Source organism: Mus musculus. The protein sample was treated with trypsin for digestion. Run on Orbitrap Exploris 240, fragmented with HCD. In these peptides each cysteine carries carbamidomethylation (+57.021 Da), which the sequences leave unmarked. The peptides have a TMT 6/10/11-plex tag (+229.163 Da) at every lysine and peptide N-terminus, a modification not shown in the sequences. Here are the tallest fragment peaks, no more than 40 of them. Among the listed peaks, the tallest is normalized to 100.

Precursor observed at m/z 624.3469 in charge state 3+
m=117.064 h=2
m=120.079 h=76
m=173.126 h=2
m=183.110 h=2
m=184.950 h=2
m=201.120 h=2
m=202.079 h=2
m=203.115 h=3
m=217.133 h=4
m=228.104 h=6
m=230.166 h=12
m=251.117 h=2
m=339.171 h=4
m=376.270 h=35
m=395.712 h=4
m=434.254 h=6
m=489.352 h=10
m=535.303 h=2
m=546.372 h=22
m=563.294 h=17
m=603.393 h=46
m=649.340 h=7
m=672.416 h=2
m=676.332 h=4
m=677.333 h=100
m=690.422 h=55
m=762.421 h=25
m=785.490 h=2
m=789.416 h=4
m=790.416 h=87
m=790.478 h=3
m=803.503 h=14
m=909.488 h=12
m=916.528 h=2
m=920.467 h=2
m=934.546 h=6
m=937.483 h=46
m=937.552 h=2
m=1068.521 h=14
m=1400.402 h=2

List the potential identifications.
GFENLFMLSGGLK (prob. 0.99)

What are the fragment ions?
m/z 120.079: imm(F)
m/z 173.126: int LS-CO
m/z 183.110: int LS-H2O
m/z 201.120: int LS
m/z 202.079: int SGG
m/z 230.166: intact tag
m/z 376.270: y1+
m/z 434.254: b2+
m/z 489.352: y2+
m/z 535.303: a3+
m/z 546.372: y3+
m/z 563.294: b3+
m/z 603.393: y4+
m/z 649.340: a4+
m/z 672.416: y5-H2O+
m/z 677.333: b4+
m/z 690.422: y5+
m/z 762.421: a5+
m/z 785.490: y6-H2O+
m/z 790.416: b5+
m/z 803.503: y6+
m/z 909.488: a6+
m/z 916.528: y7-H2O+
m/z 934.546: y7+
m/z 937.483: b6+
m/z 1068.521: b7+

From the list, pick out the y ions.
y1, y2, y3, y4, y5, y6 and y7.

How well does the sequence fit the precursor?
Using the theoretical m/z of 624.3549, one obtains an error of -12.8 ppm.